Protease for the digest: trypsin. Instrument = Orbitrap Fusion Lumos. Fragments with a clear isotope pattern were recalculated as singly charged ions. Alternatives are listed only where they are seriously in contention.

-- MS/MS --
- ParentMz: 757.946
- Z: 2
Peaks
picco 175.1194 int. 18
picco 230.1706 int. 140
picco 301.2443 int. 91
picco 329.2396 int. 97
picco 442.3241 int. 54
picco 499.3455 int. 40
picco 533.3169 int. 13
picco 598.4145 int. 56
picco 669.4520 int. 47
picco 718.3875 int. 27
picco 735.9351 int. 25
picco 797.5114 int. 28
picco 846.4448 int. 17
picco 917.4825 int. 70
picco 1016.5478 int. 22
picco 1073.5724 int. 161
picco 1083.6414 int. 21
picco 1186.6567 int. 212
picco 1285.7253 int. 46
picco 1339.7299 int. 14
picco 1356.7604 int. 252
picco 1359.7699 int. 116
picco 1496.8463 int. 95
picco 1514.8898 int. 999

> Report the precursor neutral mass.
Subtract 1.00728 from the m/z and multiply the result by 2: 1513.877 Da.

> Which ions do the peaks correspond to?
175.1194 y1 +R
718.3875 y7
846.4448 y8 +Q
917.4825 y9 +A
1016.5478 y10 +V
1073.5724 y11 +G
1186.6567 y12 +I
329.2396 b1 +[TMT6plex]-V
442.3241 b2 +I
499.3455 b3 +G
598.4145 b4 +V
669.4520 b5 +A
797.5114 b6 +Q
1083.6414 b9 +GTQ
301.2443 a1
1514.8898 precursor
230.1706 tag ion

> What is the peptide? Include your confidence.
[TMT6plex]-VIGVAQGTQVTGR [99%]

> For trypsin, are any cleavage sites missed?
None were missed.